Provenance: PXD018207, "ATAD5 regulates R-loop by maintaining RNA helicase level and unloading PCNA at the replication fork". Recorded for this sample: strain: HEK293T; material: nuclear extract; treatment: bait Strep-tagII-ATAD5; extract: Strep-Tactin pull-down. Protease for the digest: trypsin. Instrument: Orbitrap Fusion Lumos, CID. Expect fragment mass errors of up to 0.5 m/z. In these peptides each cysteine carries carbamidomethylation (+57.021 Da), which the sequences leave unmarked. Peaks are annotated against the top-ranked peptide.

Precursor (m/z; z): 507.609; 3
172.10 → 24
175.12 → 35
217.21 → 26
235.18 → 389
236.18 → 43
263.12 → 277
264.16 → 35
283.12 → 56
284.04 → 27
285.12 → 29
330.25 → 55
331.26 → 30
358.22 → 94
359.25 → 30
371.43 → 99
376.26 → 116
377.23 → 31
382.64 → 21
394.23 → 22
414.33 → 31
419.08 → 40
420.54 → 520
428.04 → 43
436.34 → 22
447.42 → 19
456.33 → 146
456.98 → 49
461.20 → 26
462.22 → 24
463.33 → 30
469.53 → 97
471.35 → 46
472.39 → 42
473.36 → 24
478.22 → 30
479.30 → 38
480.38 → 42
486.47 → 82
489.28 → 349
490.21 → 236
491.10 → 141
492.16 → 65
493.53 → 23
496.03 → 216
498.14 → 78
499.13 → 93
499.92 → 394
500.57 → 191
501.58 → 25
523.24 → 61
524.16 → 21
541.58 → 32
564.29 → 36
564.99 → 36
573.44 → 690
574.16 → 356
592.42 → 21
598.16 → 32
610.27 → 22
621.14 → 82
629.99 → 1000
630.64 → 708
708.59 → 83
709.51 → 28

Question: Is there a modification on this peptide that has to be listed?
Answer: Yes, the peptide bears oxidation on M4.

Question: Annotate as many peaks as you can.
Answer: 175.12: y1, 371.43: y6 2+, 456.33: y8 2+, 499.92: y9 2+, 573.44: y10 2+, 629.99: y11 2+, 420.54: y11 3+, 469.53: y12 3+, 263.12: b2, 376.26: b3, 523.24: b4, 610.27: b5, 358.22: b3-H2O, 235.18: a2, 359.25: b3-H2O isotope, 377.23: b3 isotope, 524.16: b4 isotope

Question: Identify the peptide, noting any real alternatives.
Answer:
1) DFLM(ox)SGLPDLLKR | confident

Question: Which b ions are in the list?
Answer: b2, b3, b4 and b5.

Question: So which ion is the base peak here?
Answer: Ion: y11 2+. m/z: 629.99. Corresponds to the last 11 residues (LMSGLPDLLKR), charge 2+.